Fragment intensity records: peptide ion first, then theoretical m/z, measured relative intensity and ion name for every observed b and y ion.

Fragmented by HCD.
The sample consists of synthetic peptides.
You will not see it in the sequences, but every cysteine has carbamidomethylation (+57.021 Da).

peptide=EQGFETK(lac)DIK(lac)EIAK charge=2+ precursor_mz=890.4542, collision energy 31
147.113:59.5% = y1+
218.150:100.0% = y2+
258.108:46.8% = b2+
315.130:38.3% = b3+
331.234:49.5% = y3+
460.277:60.7% = y4+
462.198:13.4% = b4+
504.219:1.5% = b8++
544.814:3.8% = y8++
591.241:4.6% = b5+
595.337:19.2% = y9++
660.393:83.2% = y5+
692.289:1.5% = b6+
761.904:1.5% = y12++
773.477:41.4% = y6+
825.933:0.6% = y13++
888.504:96.3% = y7+
892.405:0.4% = b7+
1007.432:3.3% = b8+
1088.620:60.0% = y8+
1120.516:6.3% = b9+
1189.667:79.2% = y9+
1318.710:61.5% = y10+
1465.778:4.3% = y11+
1522.800:28.7% = y12+
1633.796:1.1% = b13+

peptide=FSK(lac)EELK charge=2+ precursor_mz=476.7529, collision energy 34
147.113:37.4% = y1+
235.108:10.1% = b2+
260.197:26.0% = y2+
359.703:2.0% = y5++
389.239:14.8% = y3+
403.219:3.8% = y6++
435.224:3.6% = b3+
518.282:27.1% = y4+
564.266:3.6% = b4+
693.309:2.3% = b5+
718.398:49.9% = y5+
805.430:100.0% = y6+

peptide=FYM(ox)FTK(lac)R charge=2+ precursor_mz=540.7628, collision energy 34
175.119:100.0% = y1+
311.139:9.3% = b2+
375.235:11.9% = y2+
476.283:20.7% = y3+
623.351:55.7% = y4+
770.387:39.8% = y5+
933.450:9.0% = y6+

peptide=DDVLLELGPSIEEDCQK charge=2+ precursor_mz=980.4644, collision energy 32
147.113:8.5% = y1+
231.061:2.1% = b2+
275.171:3.2% = y2+
330.130:84.7% = b3+
435.202:13.5% = y3+
443.214:62.9% = b4+
550.229:24.9% = y4+
553.245:4.0% = y9++
556.298:40.6% = b5+
581.756:1.9% = y10++
679.272:26.3% = y5+
685.340:27.1% = b6+
798.424:7.4% = b7+
808.314:21.8% = y6+
921.398:10.6% = y7+
1008.430:10.7% = y8+
1105.483:63.0% = y9+
1162.505:100.0% = y10+
1275.589:26.0% = y11+
1404.631:22.3% = y12+
1517.715:2.0% = y13+

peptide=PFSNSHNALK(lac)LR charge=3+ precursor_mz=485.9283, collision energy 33
175.119:39.5% = y1+
245.128:13.8% = b2+
288.203:16.0% = y2+
332.160:4.2% = b3+
335.651:11.0% = b6++
392.672:16.8% = b7++
428.191:5.7% = b8++
446.203:3.5% = b4+
462.275:27.3% = y7++
488.319:31.1% = y3+
505.791:16.0% = y8++
533.235:5.6% = b5+
562.812:9.9% = y9++
601.403:42.4% = y4+
606.328:46.4% = y10++
670.294:3.7% = b6+
672.440:65.6% = y5+
679.862:44.4% = y11++
786.483:100.0% = y6+
855.374:1.5% = b8+
923.542:22.9% = y7+
968.458:1.6% = b9+
1010.574:14.0% = y8+
1124.617:5.7% = y9+

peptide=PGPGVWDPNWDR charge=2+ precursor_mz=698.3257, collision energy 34
155.081:18.6% = b2+
175.119:17.5% = y1+
252.134:1.6% = b3+
290.146:1.7% = y2+
309.156:12.9% = b4+
408.224:11.2% = b5+
476.225:2.1% = y3+
590.268:1.0% = y4+
594.303:1.7% = b6+
621.289:6.8% = y10++
649.799:2.4% = y11++
687.321:100.0% = y5+
709.330:6.9% = b7+
802.348:13.5% = y6+
988.427:40.4% = y7+
1087.496:7.0% = y8+
1144.517:15.3% = y9+
1221.532:1.1% = b11+
1241.570:4.7% = y10+
1298.591:8.6% = y11+

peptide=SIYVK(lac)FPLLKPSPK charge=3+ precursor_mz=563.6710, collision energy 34
147.113:17.1% = y1+
201.123:26.6% = b2+
244.166:18.4% = y2+
364.187:7.6% = b3+
428.250:24.6% = y4+
440.287:22.1% = y8++
463.255:41.1% = b4+
513.821:7.9% = y9++
556.345:9.9% = y5+
613.879:10.2% = y10++
669.429:12.0% = y6+
879.566:100.0% = y8+
1026.635:32.9% = y9+
1226.751:10.5% = y10+

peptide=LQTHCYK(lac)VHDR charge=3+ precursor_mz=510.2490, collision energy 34
175.119:82.4% = y1+
214.106:18.6% = y3++
242.150:36.0% = b2+
263.640:7.7% = y4++
290.146:29.5% = y2+
363.698:11.9% = y5++
427.205:100.0% = y3+
445.230:8.6% = y6++
526.273:86.9% = y4+
726.389:56.6% = y5+
889.453:52.8% = y6+

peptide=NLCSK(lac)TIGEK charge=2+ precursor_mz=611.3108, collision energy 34
147.113:24.9% = y1+
228.134:39.4% = b2+
276.155:6.9% = y2+
333.177:60.4% = y3+
417.732:1.2% = y7++
446.261:34.0% = y4+
547.309:51.1% = y5+
675.313:1.0% = b5+
747.425:30.2% = y6+
776.361:2.6% = b6+
834.457:100.0% = y7+
889.445:1.2% = b7+

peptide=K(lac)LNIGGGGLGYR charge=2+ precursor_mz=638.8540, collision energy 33
175.119:11.2% = y1+
314.207:29.7% = b2+
338.182:1.1% = y2+
395.204:4.2% = y3+
428.250:44.7% = b3+
508.288:1.6% = y4+
541.334:5.8% = b4+
565.309:2.2% = y5+
622.331:4.1% = y6+
679.352:17.8% = y7+
736.374:100.0% = y8+
849.458:33.4% = y9+
963.501:89.7% = y10+
1076.585:16.7% = y11+

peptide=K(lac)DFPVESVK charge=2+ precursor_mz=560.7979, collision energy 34
147.113:60.0% = y1+
246.181:9.9% = y2+
316.150:100.0% = b2+
333.213:33.5% = y3+
462.256:22.4% = y4+
463.219:73.8% = b3+
561.324:19.9% = y5+
658.377:75.2% = y6+
805.445:36.0% = y7+

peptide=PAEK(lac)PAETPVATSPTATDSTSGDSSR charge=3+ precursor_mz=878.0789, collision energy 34
169.097:10.9% = b2+
175.119:10.3% = y1+
262.151:4.4% = y2+
298.140:17.2% = b3+
298.158:5.1% = b5++
349.183:28.6% = y3+
398.198:2.8% = b7++
448.722:8.8% = b8++
497.248:10.7% = b9++
498.256:62.5% = b4+
521.231:8.5% = y5+
546.782:6.6% = b10++
595.309:5.9% = b5+
608.263:13.7% = y6+
641.281:22.4% = y13++
666.346:14.6% = b6+
709.311:9.7% = y7+
795.388:21.8% = b7+
796.343:35.8% = y8+
896.436:50.9% = b8+
911.370:25.3% = y9+
1012.418:43.2% = y10+
1083.455:20.8% = y11+
1092.557:7.5% = b10+
1163.594:6.5% = b11+
1184.503:21.7% = y12+
1281.555:100.0% = y13+
1368.587:17.9% = y14+
1469.635:10.5% = y15+
1540.672:6.9% = y16+